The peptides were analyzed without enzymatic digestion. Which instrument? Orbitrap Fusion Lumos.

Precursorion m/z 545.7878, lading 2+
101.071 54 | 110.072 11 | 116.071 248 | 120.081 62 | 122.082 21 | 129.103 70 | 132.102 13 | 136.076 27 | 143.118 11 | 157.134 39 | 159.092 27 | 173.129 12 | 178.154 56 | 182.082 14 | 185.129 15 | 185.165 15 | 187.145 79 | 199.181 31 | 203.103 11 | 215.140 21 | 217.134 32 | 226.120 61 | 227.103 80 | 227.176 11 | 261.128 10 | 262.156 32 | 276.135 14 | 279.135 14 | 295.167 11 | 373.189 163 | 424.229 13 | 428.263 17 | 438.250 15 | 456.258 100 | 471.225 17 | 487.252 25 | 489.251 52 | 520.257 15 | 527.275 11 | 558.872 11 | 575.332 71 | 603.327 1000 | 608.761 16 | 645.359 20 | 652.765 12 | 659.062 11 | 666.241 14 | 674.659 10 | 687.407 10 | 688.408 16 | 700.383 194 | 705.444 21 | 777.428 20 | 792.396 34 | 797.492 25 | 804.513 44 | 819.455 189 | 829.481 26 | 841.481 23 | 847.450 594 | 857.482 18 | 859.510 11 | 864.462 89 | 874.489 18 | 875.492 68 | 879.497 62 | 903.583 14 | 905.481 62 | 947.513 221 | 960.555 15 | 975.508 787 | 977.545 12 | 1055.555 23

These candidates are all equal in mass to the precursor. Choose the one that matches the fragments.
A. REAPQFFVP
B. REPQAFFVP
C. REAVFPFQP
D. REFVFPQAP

C. The b and y ions that match come to 3 for A, 3 for B, 7 for C and 2 for D.

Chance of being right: 0.98
Fragment assignments: 603.327 = b5, 975.508 = b8, 847.450 = b7, 116.071 = y1, 947.513 = a8, 700.383 = b6, 819.455 = a7, 373.189 = y3-H2O, 456.258 = b4, 227.103 = y2-NH3, 575.332 = a5, 120.081 = imm F, 226.120 = y2-H2O, 101.071 = imm Q, 471.225 = y4-NH3, 428.263 = a4, 520.257 = int. FPFQ, 438.250 = b4-H2O, 276.135 = int. FQ, 424.229 = b7^2+